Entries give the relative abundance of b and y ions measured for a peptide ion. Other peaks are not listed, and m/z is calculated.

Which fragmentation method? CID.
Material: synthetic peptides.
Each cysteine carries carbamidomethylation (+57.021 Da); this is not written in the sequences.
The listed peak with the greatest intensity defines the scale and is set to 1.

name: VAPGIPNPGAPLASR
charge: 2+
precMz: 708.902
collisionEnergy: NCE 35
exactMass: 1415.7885
Mz: [262.151, 268.166, 325.187, 333.188, 336.195, 438.271, 446.272, 490.270, 535.324, 543.325, 546.812, 575.322, 614.362, 623.849, 649.367, 659.367, 671.383, 746.420, 768.436, 803.441, 874.478, 882.479, 971.531, 979.532, 1084.615, 1092.616, 1149.637, 1155.652, 1242.684, 1246.690]
RelativeIntensity: [0.002, 0.016, 0.010, 0.011, 0.001, 0.148, 0.001, 0.033, 0.003, 0.020, 0.003, 0.001, 0.005, 1.000, 0.012, 0.013, 0.002, 0.001, 0.027, 0.002, 0.016, 0.004, 0.001, 0.370, 0.007, 0.003, 0.002, 0.002, 0.001, 0.005]
ion: ["y2", "b3", "b4", "y3", "y7^2", "b5", "y4", "y10^2", "b6", "y5", "y11^2", "y12^2", "y6", "y13^2", "b7", "y14^2", "y7", "b8", "y8", "b9", "b10", "y9", "b11", "y10", "b12", "y11", "y12", "b13", "b14", "y13"]

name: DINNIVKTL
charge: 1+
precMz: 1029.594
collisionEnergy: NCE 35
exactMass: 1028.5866
Mz: [343.161, 361.245, 457.204, 460.313, 570.288, 573.397, 669.357, 687.440, 797.452, 801.483, 898.499, 914.567]
RelativeIntensity: [0.050, 0.078, 0.228, 0.111, 0.675, 0.023, 0.357, 0.029, 0.052, 0.064, 1.000, 0.153]
ion: ["b3", "y3", "b4", "y4", "b5", "y5", "b6", "y6", "b7", "y7", "b8", "y8"]

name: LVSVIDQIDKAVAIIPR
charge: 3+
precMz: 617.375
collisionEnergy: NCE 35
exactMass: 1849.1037
Mz: [175.119, 193.132, 213.160, 249.674, 272.172, 285.192, 300.192, 334.726, 370.245, 385.256, 399.260, 434.292, 491.806, 498.340, 512.344, 548.348, 556.322, 569.377, 591.840, 627.371, 641.374, 668.445, 669.891, 676.893, 726.433, 733.435, 739.482, 755.430, 775.967, 789.977, 819.483, 838.503, 867.577, 868.514, 869.017, 982.604, 983.541, 1095.688, 1111.636, 1182.673, 1281.741, 1352.778, 1465.862, 1578.947]
RelativeIntensity: [0.003, 0.001, 0.032, 0.005, 0.086, 0.015, 0.009, 0.055, 0.005, 0.294, 0.009, 0.008, 0.015, 0.751, 0.035, 0.016, 0.160, 1.000, 0.451, 0.105, 0.350, 0.172, 0.079, 0.978, 0.089, 0.371, 0.024, 0.018, 0.029, 0.152, 0.587, 0.008, 0.004, 0.027, 0.027, 0.003, 0.027, 0.001, 0.014, 0.187, 0.014, 0.007, 0.001, 0.001]
ion: ["y1", "y3^2", "b2", "y4^2", "y2", "y5^2", "b3", "y6^2", "y7^2", "y3", "b4", "y8^2", "y9^2", "y4", "b5", "y10^2", "b10^2", "y5", "b11^2", "b6", "b12^2", "y6", "y12^2", "b13^2", "y13^2", "b14^2", "y7", "b7", "y14^2", "b15^2", "y15^2", "b16^2", "y8", "b8", "y16^2", "y9", "b9", "y10", "b10", "b11", "b12", "b13", "b14", "b15"]

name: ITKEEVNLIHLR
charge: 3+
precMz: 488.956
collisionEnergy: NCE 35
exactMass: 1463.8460
Mz: [172.121, 175.119, 213.135, 215.139, 269.677, 288.203, 301.163, 326.219, 343.234, 350.697, 383.240, 425.262, 432.774, 464.261, 472.277, 497.296, 520.803, 538.346, 561.817, 589.332, 601.319, 625.864, 645.874, 651.430, 676.388, 700.388, 765.473, 814.430, 864.541, 927.515, 993.584, 1040.599, 1122.627, 1177.658]
RelativeIntensity: [0.001, 0.047, 0.095, 0.095, 0.104, 0.118, 0.001, 0.068, 0.034, 0.017, 0.085, 0.801, 0.123, 0.155, 0.053, 0.019, 0.022, 0.483, 0.184, 0.069, 0.069, 1.000, 0.038, 0.154, 0.600, 0.076, 0.076, 0.155, 0.018, 0.150, 0.008, 0.022, 0.012, 0.001]
ion: ["b3^2", "y1", "y3^2", "b2", "y4^2", "y2", "b5^2", "y5^2", "b3", "b6^2", "y6^2", "y3", "y7^2", "b8^2", "b4", "y8^2", "b9^2", "y4", "y9^2", "b10^2", "b5", "y10^2", "b11^2", "y5", "y11^2", "b6", "y6", "b7", "y7", "b8", "y8", "b9", "y9", "b10"]